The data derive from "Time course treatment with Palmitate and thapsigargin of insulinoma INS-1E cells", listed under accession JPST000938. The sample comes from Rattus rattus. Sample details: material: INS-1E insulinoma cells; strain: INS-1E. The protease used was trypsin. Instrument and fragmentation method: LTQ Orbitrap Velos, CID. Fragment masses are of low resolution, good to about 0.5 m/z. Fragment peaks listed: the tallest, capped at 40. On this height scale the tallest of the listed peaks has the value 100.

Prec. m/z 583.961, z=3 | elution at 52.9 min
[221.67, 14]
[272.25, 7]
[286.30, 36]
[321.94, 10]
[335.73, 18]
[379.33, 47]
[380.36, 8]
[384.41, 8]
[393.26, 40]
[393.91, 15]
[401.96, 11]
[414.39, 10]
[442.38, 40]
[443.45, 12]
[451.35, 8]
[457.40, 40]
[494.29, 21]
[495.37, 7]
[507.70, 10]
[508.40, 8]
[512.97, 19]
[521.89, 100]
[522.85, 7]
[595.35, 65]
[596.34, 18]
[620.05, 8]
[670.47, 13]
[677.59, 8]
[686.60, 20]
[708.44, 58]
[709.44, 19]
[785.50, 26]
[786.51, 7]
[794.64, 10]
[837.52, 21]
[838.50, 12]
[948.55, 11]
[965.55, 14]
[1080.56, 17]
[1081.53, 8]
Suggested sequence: [+304.2054]-HEVDQELTDGFR (99%)
Mods: an iTRAQ 8-plex tag on the N-terminus
Theoretical neutral mass: 1748.8636 Da
Share of listed intensity explained: 89%
Backbone bonds with an ion: 9 of 11
Protein: Torsin-1A-interacting protein 1 (Tor1aip1, Q5PQX1)
Order taken from the database: G10-R12
Peak identities: 221.67 b1²⁺ | 286.30 b2²⁺ | 335.73 b3²⁺ | 379.33 y3 | 380.36 y3 iso1 | 393.26 b4²⁺ | 414.39 a1 | 442.38 b1 | 443.45 b1 iso1 | 457.40 b5²⁺ | 494.29 y4 | 495.37 y4 iso1 | 512.97 b6-H2O²⁺ | 521.89 b6²⁺ | 595.35 y5 | 596.34 y5 iso1 | 620.05 b8-H2O²⁺ | 670.47 b3 | 677.59 b9-H2O²⁺ | 686.60 b9²⁺ | 708.44 y6 | 709.44 y6 iso1 | 785.50 b4 | 786.51 b4 iso1 | 837.52 y7 | 838.50 y7 iso1 | 948.55 y8-NH3 | 965.55 y8 | 1080.56 y9 | 1081.53 y9 iso1